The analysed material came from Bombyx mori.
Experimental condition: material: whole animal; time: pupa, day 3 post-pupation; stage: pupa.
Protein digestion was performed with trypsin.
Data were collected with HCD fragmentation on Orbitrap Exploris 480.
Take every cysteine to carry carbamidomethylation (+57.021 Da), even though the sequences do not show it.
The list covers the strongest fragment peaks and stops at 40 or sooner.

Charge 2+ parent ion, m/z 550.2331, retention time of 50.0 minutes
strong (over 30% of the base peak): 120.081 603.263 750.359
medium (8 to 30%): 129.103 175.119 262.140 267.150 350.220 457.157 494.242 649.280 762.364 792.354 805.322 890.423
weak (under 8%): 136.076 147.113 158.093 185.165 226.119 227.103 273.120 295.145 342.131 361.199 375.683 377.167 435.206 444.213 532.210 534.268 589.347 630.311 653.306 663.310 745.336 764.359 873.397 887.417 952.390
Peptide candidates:
1. FFSDPEDDK [99%]
Molecular formula: C49H66N10O19
Precursor mass error: +1.0 ppm
Share of listed intensity explained: 50%
Bond coverage: 6 of 8
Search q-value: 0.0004
Source protein: Calreticulin (crt, Q7Z1E6)
Residues: 56-64
Observed mass: 1098.452 Da
Residues the ladder does not order: S3-D4, P5-E6
Marked peaks: Imm-F 120.081; y1-H2O 129.103; y1 147.113; internal PE 227.103; y2 262.140; a2 267.150; b2 295.145; internal DPE 342.131; y3 377.167; internal DPED 457.157; y5 603.263; y7 805.322; y8 952.390
Probable second peptide in the scan: IVHPYEWR, 2+, precursor 550.29. Ions: y1 175.119; b3 350.220; y2 361.199; y4 653.306; y5 750.359; y6 887.417